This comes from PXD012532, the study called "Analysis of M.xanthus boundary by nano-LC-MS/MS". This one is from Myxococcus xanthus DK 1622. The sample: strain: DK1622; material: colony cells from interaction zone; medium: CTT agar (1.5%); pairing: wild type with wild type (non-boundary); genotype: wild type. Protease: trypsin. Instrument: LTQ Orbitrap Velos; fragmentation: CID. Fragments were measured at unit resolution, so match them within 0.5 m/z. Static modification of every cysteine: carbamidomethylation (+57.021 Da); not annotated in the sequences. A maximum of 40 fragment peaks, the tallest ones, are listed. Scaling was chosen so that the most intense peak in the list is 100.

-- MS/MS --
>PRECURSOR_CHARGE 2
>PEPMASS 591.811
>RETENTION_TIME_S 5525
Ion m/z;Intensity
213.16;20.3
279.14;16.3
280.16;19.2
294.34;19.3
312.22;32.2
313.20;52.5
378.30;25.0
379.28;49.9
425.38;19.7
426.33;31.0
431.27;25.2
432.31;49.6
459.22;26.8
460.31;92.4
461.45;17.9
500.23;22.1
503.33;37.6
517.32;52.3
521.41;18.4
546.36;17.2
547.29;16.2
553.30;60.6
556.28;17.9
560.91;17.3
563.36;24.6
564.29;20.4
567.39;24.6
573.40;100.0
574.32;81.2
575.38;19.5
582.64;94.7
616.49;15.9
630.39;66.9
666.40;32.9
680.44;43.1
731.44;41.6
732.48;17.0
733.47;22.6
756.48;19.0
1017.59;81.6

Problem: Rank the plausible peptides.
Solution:
- IGAAGFLTGTQF	confident, 99%

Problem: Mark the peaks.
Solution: 294.34 y2, 553.30 y5, 666.40 y6, 313.20 b4, 517.32 b6, 630.39 b7, 731.44 b8, 1017.59 b11, 378.30 y3-NH3, 582.64 prec-H2O++, 732.48 b8 M+1

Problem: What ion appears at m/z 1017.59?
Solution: The peak at m/z 1017.59 belongs to b11, i.e. the first 11 residues (IGAAGFLTGTQ), charge 1+.

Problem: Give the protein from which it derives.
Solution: Phytase (MXAN_5326, Q1D1J7), residues 133 to 144.